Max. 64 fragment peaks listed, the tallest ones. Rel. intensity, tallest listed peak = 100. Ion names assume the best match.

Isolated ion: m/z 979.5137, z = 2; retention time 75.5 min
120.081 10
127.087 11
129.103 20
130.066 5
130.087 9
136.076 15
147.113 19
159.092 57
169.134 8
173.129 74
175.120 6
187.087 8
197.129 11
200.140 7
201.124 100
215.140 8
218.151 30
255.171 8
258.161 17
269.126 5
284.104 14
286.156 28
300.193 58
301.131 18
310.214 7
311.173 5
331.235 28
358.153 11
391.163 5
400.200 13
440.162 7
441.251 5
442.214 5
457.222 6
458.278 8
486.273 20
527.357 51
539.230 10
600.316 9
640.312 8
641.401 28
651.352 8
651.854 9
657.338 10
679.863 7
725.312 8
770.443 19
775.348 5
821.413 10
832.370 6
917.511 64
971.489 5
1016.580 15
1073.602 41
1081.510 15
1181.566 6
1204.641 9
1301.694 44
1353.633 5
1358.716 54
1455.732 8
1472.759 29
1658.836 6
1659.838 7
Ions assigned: 147.11 -> y(1), 218.15 -> y(2), 331.24 -> y(3), 527.36 -> y(5), 641.40 -> y(6), 770.44 -> y(7), 917.51 -> y(8), 1016.58 -> y(9), 1073.60 -> y(10), 1204.64 -> y(11), 1301.69 -> y(12), 651.35 -> y(12)++, 1358.72 -> y(13), 679.86 -> y(13)++, 1472.76 -> y(14), 1658.84 -> y(15), 201.12 -> b(2), 300.19 -> b(3), 486.27 -> b(4), 600.32 -> b(5), 657.34 -> b(6), 129.10 -> y(1)-H2O, 130.09 -> y(1)-NH3, 200.14 -> y(2)-H2O, 1455.73 -> y(14)-NH3, 821.41 -> y(15)-NH3++, 640.31 -> b(6)-NH3, 173.13 -> a(2), 458.28 -> a(4), 169.13 -> internal-PV-CO, 197.13 -> internal-PV, 258.16 -> internal-VW-CO, 269.13 -> internal-NGP, 286.16 -> internal-VW, 301.13 -> internal-WN, 310.21 -> internal-PVL, 311.17 -> internal-NPV, 358.15 -> internal-WNG, 391.16 -> internal-FEN, 400.20 -> internal-VWN, 457.22 -> internal-VWNG, 120.08 -> imm. F, 159.09 -> imm. W, 651.85 -> y(12)++ isotope, 1659.84 -> y(15) isotope
Ranking:
- TVVWNGPMGVFENPVLAK (firm)
Elemental formula: C91H140N22O24S | Calculated monoisotopic mass: 1957.0132 Da | Precursor error: -0.2 ppm | Explained intensity: 87% | Observed mass: 1957.013 Da

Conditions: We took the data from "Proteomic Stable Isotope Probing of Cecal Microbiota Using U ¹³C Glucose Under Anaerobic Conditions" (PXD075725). Sample conditions: organism: mouse cecal microbiota; treatment: 100% U-13C glucose labelling; medium: deoxygenated M9 medium with 0.3 g/L sodium thioglycolate; setting: anaerobic incubation. Peptides were generated by digestion with trypsin. Setup: Orbitrap Fusion Lumos, HCD.